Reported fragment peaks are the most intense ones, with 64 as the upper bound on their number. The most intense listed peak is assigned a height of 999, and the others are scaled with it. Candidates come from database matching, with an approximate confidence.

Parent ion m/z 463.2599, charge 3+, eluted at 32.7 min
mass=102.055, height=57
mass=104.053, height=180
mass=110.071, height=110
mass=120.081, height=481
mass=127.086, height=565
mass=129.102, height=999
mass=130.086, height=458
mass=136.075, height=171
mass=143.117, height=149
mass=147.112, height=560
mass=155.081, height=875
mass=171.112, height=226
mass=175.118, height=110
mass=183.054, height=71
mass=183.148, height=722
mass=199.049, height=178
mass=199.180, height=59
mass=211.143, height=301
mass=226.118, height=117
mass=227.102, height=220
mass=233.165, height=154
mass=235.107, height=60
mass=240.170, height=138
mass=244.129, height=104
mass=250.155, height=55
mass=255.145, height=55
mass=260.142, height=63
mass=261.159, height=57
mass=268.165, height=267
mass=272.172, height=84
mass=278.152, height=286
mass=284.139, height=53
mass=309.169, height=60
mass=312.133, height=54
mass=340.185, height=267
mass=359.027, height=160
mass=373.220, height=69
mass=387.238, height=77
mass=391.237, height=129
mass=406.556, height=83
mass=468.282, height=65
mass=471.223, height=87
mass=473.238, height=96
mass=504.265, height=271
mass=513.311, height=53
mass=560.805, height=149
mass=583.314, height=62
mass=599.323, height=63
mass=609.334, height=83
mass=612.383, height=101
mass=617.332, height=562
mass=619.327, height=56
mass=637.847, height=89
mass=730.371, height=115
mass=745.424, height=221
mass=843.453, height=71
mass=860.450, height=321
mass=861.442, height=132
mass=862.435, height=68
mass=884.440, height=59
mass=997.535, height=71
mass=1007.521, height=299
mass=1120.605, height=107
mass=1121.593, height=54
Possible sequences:
1) IGPLFDKPEIMK | firm
Molecular formula: C65H106N14O17S; Theoretical neutral mass: 1386.7581 Da; Precursor error: -0.2 ppm; Matched intensity: 82%; Backbone bonds with an ion: 10 of 11; Protein: SAGA complex subunit NGG1 (NGG1, P32494); Position in protein: 657-668; Residues whose order the peaks leave open: P8-E9
Annotated peaks: 129.10 (y1-H2O) | 155.08 (internal-GP) | 183.15 (internal-PL-CO) | 127.09 (internal-GP-CO) | 617.33 (y5) | 147.11 (y1) | 120.08 (F immonium) | 130.09 (y1-NH3) | 860.45 (y7) | 211.14 (internal-PL) | 1007.52 (y8) | 278.15 (y2) | 504.27 (y8^2+) | 268.17 (b3) | 340.19 (internal-PEI) | 171.11 (b2) | 745.42 (y6) | 227.10 (internal-PE) | 104.05 (M immonium) | 233.17 (internal-LF-CO) | 143.12 (a2) | 560.81 (y9^2+) | 240.17 (a3) | 391.24 (y3) | 1120.61 (y9) | 244.13 (internal-DK) | 473.24 (internal-PLFD) | 637.85 (y11^2+) | 471.22 (internal-PEIM) | 406.56 (y10^3+) | 609.33 (y10^2+) | 997.54 (b9) | 373.22 (y6^2+) | 468.28 (internal-KPEI) | 260.14 (y2-H2O) | 599.32 (y5-H2O) | 309.17 (y5^2+) | 261.16 (internal-LF) | 102.06 (E immonium) | 250.16 (b3-H2O)

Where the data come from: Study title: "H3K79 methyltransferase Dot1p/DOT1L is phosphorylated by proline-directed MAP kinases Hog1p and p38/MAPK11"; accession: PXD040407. The biological material was derived from Saccharomyces cerevisiae. Peptides analysed by nano-LC-MS/MS with HCD on an Orbitrap (Q Exactive). Experimental condition: material: purified Dot1p protein (gel band). Digested with trypsin. The mass spectrometer used for acquisition was Q Exactive HF.